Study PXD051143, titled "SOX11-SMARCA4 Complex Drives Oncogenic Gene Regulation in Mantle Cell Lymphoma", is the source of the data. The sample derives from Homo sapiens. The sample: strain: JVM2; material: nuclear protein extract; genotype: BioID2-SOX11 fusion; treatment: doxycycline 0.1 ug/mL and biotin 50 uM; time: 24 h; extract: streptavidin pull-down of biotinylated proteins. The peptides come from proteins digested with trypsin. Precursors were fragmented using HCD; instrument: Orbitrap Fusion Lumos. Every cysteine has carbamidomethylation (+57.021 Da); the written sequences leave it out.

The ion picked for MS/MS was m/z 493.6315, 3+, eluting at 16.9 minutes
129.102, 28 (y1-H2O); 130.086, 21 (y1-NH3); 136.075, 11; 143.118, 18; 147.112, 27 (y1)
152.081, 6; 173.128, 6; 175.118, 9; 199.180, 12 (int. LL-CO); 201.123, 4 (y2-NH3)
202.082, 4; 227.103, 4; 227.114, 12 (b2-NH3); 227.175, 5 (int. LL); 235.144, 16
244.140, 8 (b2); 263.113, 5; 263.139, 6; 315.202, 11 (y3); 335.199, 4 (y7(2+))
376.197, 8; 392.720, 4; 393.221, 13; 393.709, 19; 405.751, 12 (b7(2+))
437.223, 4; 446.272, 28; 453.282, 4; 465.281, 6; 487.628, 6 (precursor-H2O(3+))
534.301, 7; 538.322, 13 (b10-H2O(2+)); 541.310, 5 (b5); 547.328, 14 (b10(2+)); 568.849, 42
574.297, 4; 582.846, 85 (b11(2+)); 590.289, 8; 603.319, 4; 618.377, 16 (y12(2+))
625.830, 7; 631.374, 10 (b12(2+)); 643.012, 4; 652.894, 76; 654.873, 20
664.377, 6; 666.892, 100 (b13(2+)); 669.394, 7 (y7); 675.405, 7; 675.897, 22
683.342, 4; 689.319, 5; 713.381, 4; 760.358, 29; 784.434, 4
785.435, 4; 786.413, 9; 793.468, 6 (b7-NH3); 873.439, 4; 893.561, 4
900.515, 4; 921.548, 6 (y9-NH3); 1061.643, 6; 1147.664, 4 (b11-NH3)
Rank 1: SRPSLLRPVSAPAK
How sure: 99%
Modified residues: none | Formula: C65H115N21O18 | Theoretical neutral mass: 1477.8729 Da | Mass error: -0.2 ppm | Matched intensity: 48% | Bonds covered: 7 of 13 | Species: Homo sapiens